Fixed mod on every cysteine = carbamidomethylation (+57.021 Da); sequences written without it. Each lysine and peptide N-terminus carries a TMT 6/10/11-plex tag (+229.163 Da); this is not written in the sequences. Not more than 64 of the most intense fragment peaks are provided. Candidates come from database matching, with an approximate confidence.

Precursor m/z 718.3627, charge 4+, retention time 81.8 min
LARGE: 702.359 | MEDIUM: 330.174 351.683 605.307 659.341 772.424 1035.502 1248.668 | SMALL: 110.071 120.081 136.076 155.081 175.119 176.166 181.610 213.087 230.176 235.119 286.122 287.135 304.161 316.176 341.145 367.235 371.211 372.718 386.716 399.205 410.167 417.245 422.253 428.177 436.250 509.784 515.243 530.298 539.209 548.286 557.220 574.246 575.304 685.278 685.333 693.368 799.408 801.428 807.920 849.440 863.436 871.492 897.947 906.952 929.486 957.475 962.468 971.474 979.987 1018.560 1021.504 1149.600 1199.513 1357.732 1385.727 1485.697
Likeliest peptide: HYEIVFMVHPDQSEQVPGMIER (0.99)
Modified residues: only the fixed ones | Elemental formula: C125[13C]4H197N32[15N]O37S2 | Bonds covered: 20 of 21 | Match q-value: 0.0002 | From protein: Small ribosomal subunit protein bS6 (rpsF, P0A4D1) | Location: 3-24 | Species: Escherichia coli | Measured neutral mass: 2869.422 Da | Order taken from the database: P10-D11
Ion assignments: y1 +R at 175.119 | y2 +E at 304.161 | y3 +I at 417.245 | y4 +M at 548.286 | y5 +G at 605.307 | y6 +P at 702.359 | y6++ at 351.683 | y7 +V at 801.428 | y8 +Q at 929.486 | y13 at 1485.697 | b1 +H at 367.235 | b2 +Y at 530.298 | b3 +E at 659.341 | b3++ at 330.174 | b4 +I at 772.424 | b4++ at 386.716 | b5 +V at 871.492 | b5++ at 436.250 | b6 +F at 1018.560 | b6++ at 509.784 | b7 +M at 1149.600 | b7++ at 575.304 | b8 +V at 1248.668 | b9 +H at 1385.727 | b9++ at 693.368 | b11++ +PD at 799.408 | b12++ +Q at 863.436 | b13++ +S at 906.952 | b14++ +E at 971.474 | b15++ +Q at 1035.502 | y2-NH3 at 287.135 | y6-NH3 at 685.333 | b13-H2O++ at 897.947 | b14-H2O++ at 962.468 | a9 at 1357.732 | parent+++ at 957.475 | int(PG) at 155.081 | int(PD) at 213.087 | int(HP) at 235.119 | int(PGM) at 286.122 | int(PDQ) at 341.145 | int(PGMI) at 399.205 | int(PDQS) at 428.177 | int(FMVH) at 515.243 | int(PDQSE) at 557.220 | int(PDQSEQ) at 685.278 | H immonium at 110.071 | F immonium at 120.081 | Y immonium at 136.076

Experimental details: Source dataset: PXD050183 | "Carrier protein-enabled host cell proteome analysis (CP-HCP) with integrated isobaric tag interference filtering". The sample comes from Escherichia coli. Conditions of this sample: strain: DH5-alpha; material: cell lysate digest; medium: LB broth. Digestion was done with trypsin. Setup: Orbitrap Fusion, HCD.